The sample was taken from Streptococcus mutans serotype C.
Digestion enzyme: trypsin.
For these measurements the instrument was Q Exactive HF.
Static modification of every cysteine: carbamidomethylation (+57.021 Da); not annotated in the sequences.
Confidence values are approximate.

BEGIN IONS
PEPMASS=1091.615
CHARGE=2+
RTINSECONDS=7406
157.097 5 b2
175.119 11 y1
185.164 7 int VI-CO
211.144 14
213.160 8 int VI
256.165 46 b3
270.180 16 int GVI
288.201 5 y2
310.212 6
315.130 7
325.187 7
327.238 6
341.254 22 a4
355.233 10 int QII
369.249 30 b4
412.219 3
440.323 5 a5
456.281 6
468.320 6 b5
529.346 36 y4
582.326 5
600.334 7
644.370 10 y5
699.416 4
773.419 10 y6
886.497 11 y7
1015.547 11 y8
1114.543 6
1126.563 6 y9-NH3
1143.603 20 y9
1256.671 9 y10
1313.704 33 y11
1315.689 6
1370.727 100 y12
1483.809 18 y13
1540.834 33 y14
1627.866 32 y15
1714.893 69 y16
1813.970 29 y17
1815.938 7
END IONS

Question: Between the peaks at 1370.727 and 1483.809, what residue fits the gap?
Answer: The gap comes to 113.082. The residue that fits is leucine or isoleucine (L/I), residue mass 113.084.

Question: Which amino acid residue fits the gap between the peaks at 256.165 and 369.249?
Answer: Taking the difference yields 113.084, in agreement with leucine or isoleucine (L/I), residue mass 113.084.

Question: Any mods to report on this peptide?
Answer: Modifications to report: none.

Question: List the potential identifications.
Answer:
1. VGVIVSSGIGGLQELEDQIIR - 0.90

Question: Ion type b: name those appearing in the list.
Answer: b2, b3, b4 and b5.

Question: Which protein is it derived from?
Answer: 3-oxoacyl-[acyl-carrier-protein] synthase 2 (fabF, A0AAX1K2D4), residues 101 to 121.

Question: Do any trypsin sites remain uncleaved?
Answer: Count: 0.

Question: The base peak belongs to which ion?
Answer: The peak at m/z 1370.727 is assigned to y12, which represents the last 12 residues (GGLQELEDQIIR), charge 1+.